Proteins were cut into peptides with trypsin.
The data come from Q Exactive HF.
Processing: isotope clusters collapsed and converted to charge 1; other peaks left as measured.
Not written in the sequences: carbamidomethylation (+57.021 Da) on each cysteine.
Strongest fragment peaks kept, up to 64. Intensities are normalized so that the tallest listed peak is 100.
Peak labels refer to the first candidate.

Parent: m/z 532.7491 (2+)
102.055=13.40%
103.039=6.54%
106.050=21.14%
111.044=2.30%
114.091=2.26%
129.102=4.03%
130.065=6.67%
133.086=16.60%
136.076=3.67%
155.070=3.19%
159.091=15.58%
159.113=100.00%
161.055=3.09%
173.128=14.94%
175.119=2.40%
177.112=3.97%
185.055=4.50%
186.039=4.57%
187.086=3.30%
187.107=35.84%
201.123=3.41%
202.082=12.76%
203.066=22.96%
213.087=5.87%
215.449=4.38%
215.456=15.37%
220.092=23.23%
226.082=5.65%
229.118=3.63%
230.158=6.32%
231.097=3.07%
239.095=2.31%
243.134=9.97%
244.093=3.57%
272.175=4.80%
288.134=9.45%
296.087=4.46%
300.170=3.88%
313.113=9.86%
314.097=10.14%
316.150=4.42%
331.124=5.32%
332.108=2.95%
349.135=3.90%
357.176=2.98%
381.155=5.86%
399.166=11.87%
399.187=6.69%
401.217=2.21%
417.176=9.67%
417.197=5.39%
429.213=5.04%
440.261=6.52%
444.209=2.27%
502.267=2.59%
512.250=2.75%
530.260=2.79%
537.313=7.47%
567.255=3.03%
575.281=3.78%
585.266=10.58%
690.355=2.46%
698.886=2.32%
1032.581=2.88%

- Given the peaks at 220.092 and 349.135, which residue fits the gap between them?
  The gap is 129.043, which matches glutamate (E), residue mass 129.043.

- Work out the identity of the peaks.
  159.113 (a2), 187.107 (b2), 220.092 (y2), 203.066 (y2-NH3), 106.050 (y1), 159.091 (imm W), 102.055 (imm E), 202.082 (y2-H2O), 399.166 (internal ETW-H2O), 585.266 (b5-H2O), 243.134 (internal LE), 417.176 (internal ETW), 288.134 (internal TW), 399.187 (b4-H2O), 213.087 (internal ET-H2O), 226.082 (internal EN-H2O), 417.197 (b4), 331.124 (y3-H2O), 429.213 (internal WLE), 272.175 (internal WL-CO), 316.150 (b3), 349.135 (y3), 300.170 (internal WL), 229.118 (internal VE), 244.093 (internal EN), 201.123 (internal VE-CO), 231.097 (internal ET), 357.176 (internal LEN), 332.108 (y3-NH3), 530.260 (internal ETWL), 444.209 (y4-H2O), 401.217 (internal TWL)

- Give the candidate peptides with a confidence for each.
  SVETWLENS - 99%

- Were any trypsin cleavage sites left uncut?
  The peptide contains none.